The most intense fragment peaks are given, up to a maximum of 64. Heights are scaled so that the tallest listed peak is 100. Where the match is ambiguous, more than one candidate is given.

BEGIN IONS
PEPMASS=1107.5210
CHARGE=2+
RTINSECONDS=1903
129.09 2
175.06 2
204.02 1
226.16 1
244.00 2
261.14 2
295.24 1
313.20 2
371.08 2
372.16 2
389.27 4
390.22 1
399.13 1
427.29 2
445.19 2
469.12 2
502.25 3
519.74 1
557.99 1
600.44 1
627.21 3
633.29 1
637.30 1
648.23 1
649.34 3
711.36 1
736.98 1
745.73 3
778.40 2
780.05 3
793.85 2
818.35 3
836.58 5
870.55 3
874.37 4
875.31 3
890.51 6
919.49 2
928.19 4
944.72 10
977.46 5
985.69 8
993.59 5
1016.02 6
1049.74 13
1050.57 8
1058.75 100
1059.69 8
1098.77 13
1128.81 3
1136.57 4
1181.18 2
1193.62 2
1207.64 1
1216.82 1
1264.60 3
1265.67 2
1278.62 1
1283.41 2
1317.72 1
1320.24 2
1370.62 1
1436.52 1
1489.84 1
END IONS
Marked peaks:
ion	m/z
y_2	261.14
y_3	389.27
y_4	502.25
y_5	649.34
y_9	1136.57
y_10	1264.60
y_12^2	745.73
y_16^2	993.59
b_16^2	977.46
y_1-H2O	129.09
y_7-NH3	890.51
y_13-H3PO4^2	780.05
y_14-H3PO4^2	836.58
y_16-H3PO4^2	944.72
b_6-H3PO4	627.21
b_17-H3PO4^2	985.69
precursor-H3PO4^2	1058.75
precursor-H2O^2	1098.77
y_3 M+1	390.22
y_10 M+1	1265.67
Candidate sequences:
  IDSEIS[Phospho]PKKDNEEFLQNK - 99%
PTMs: phosphorylation on S6 | Calculated mass: 2213.0253 Da | Precursor mass error: +1.0 ppm | Intensity explained: 63% | Cleavages seen: 8 of 17 | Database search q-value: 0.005 | Taxon: Mus musculus | Measured neutral mass: 2213.027 Da

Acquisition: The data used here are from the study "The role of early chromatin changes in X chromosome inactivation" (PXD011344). organism=Mus musculus. Protease for the digest: trypsin. Instrument used: Orbitrap Fusion. Fragmentation used: HCD. Fragment tolerance: 0.5 m/z.